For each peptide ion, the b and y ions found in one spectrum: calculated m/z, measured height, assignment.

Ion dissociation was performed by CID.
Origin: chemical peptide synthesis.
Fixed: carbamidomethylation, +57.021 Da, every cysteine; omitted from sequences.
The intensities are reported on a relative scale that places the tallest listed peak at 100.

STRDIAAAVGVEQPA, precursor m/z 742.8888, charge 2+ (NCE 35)
#1 315.166 <4> = y3
#2 345.188 <1> = b3
#3 358.190 <1> = b7^2
#4 393.709 <1> = b8^2
#5 443.243 <1> = b9^2
#6 444.209 <9> = y4
#7 460.215 <1> = b4
#8 471.754 <4> = b10^2
#9 521.288 <6> = b11^2
#10 543.277 <4> = y5
#11 573.299 <7> = b5
#12 585.809 <8> = b12^2
#13 600.299 <49> = y6
#14 644.336 <14> = b6
#15 648.849 <6> = y13^2
#16 649.839 <24> = b13^2
#17 698.365 <15> = b14^2
#18 699.367 <26> = y7
#19 699.373 <26> = y14^2
#20 715.373 <24> = b7
#21 770.404 <16> = y8
#22 786.410 <30> = b8
#23 841.441 <9> = y9
#24 885.479 <100> = b9
#25 912.479 <6> = y10
#26 942.500 <10> = b10
#27 1025.563 <1> = y11
#28 1041.569 <46> = b11
#29 1140.589 <1> = y12
#30 1170.611 <18> = b12
#31 1296.691 <1> = y13
#32 1298.670 <64> = b13

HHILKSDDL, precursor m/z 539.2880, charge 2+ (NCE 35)
#1 247.129 <5> = y2
#2 251.150 <1> = b4^2
#3 275.125 <36> = b2
#4 315.198 <1> = b5^2
#5 358.714 <2> = b6^2
#6 388.209 <7> = b3
#7 416.227 <12> = b7^2
#8 449.188 <3> = y4
#9 470.759 <100> = y8^2
#10 473.741 <33> = b8^2
#11 501.293 <9> = b4
#12 577.283 <7> = y5
#13 629.388 <5> = b5
#14 690.367 <17> = y6
#15 716.420 <1> = b6
#16 803.451 <53> = y7
#17 831.447 <3> = b7
#18 940.510 <9> = y8
#19 946.474 <1> = b8

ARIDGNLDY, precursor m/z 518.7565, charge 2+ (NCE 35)
#1 182.081 <36> = y1
#2 228.146 <2> = b2
#3 257.143 <1> = b5^2
#4 297.108 <46> = y2
#5 341.230 <3> = b3
#6 370.706 <5> = b7^2
#7 410.192 <6> = y3
#8 428.220 <56> = b8^2
#9 456.257 <5> = b4
#10 483.238 <1> = y8^2
#11 513.278 <1> = b5
#12 524.235 <1> = y4
#13 581.257 <1> = y5
#14 627.321 <11> = b6
#15 696.284 <2> = y6
#16 740.405 <68> = b7
#17 809.368 <2> = y7
#18 855.432 <100> = b8
#19 965.469 <1> = y8

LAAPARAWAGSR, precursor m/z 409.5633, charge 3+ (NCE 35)
#1 160.090 <1> = y3^2
#2 175.119 <1> = y1
#3 185.128 <32> = b2
#4 195.608 <1> = y4^2
#5 256.166 <17> = b3
#6 262.151 <1> = y2
#7 288.648 <1> = y5^2
#8 290.682 <1> = b6^2
#9 319.172 <2> = y3
#10 326.200 <1> = b7^2
#11 353.218 <1> = b4
#12 390.210 <4> = y4
#13 419.240 <1> = b8^2
#14 437.736 <1> = y8^2
#15 454.759 <2> = b9^2
#16 483.269 <1> = b10^2
#17 486.262 <100> = y9^2
#18 521.781 <99> = y10^2
#19 526.785 <1> = b11^2
#20 557.299 <33> = y11^2
#21 576.289 <1> = y5
#22 580.357 <1> = b6
#23 647.326 <1> = y6
#24 651.394 <1> = b7
#25 837.473 <1> = b8
#26 874.464 <1> = y8

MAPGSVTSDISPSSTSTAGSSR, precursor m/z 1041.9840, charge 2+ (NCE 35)
#1 300.138 <1> = b3
#2 349.183 <1> = y3
#3 357.159 <1> = b4
#4 406.204 <1> = y4
#5 444.191 <1> = b5
#6 477.242 <1> = y5
#7 519.247 <1> = y11^2
#8 543.260 <1> = b6
#9 578.289 <1> = y6
#10 619.305 <1> = y13^2
#11 644.307 <4> = b7
#12 665.321 <2> = y7
#13 676.818 <1> = y14^2
#14 720.334 <1> = y15^2
#15 731.339 <1> = b8
#16 766.369 <1> = y8
#17 770.858 <1> = y16^2
#18 820.392 <1> = y17^2
#19 846.366 <2> = b9
#20 853.401 <2> = y9
#21 863.908 <1> = y18^2
#22 940.945 <100> = y20^2
#23 959.450 <7> = b10
#24 976.464 <2> = y21^2
#25 1037.486 <2> = y11
#26 1046.482 <1> = b11
#27 1124.518 <18> = y12
#28 1143.535 <1> = b12
#29 1230.567 <1> = b13
#30 1237.602 <5> = y13
#31 1317.599 <1> = b14
#32 1352.629 <3> = y14
#33 1418.647 <1> = b15
#34 1439.661 <4> = y15
#35 1505.679 <1> = b16
#36 1540.708 <5> = y16
#37 1606.726 <1> = b17
#38 1639.777 <1> = y17
#39 1677.764 <1> = b18
#40 1726.809 <1> = y18
#41 1734.785 <1> = b19
#42 1783.830 <1> = y19
#43 1821.817 <1> = b20
#44 1880.883 <1> = y20
#45 1908.849 <1> = b21
#46 1951.920 <1> = y21